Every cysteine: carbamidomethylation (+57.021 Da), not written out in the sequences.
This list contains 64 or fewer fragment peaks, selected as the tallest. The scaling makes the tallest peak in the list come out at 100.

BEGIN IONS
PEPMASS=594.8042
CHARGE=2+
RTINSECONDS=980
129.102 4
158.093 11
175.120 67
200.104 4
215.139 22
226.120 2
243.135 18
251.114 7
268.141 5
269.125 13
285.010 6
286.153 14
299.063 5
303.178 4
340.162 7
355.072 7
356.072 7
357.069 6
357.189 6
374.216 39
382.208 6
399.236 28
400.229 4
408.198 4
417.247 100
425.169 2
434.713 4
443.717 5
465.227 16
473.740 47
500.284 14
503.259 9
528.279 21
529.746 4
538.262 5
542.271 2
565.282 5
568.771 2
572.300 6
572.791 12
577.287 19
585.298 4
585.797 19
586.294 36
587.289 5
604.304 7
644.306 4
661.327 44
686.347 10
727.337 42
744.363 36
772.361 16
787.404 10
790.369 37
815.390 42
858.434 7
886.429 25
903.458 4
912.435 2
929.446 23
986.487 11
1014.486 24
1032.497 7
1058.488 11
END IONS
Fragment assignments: 175.120: y1, 303.178: y2, 374.216: y3, 503.259: y4, 604.304: y5, 661.327: y6, 790.369: y7, 473.740: y8 2+, 538.262: y9 2+, 243.135: b2, 399.236: b3, 528.279: b4, 585.298: b5, 686.347: b6, 815.390: b7, 408.198: b7 2+, 886.429: b8, 443.717: b8 2+, 1014.486: b9, 158.093: y1-NH3, 286.153: y2-NH3, 357.189: y3-NH3, 644.306: y6-NH3, 772.361: y7-H2O, 929.446: y8-NH3, 465.227: y8-NH3 2+, 1058.488: y9-NH3, 529.746: y9-NH3 2+, 382.208: b3-NH3, 434.713: b8-H2O 2+, 215.139: a2, 500.284: a4, 858.434: a8, 986.487: a9, 585.797: p-H2O 2+, 586.294: p-NH3 2+, 200.104: int(AQ)
Putative IDs:
#1 LERQ(deam)GTEAQR (confident)
Theoretical neutral mass: 1187.5895 Da
Intensity explained: 67%
Bonds covered: 9 of 9
Protein's organism: Homo sapiens

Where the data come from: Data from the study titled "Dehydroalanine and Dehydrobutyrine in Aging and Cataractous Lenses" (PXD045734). Species sampled: Homo sapiens. Experimental condition: material: lens fiber cells; extract: urea-insoluble fraction; lens region: outer nucleus. Proteolytic enzyme: trypsin. Instrument: Q Exactive; fragmentation: HCD.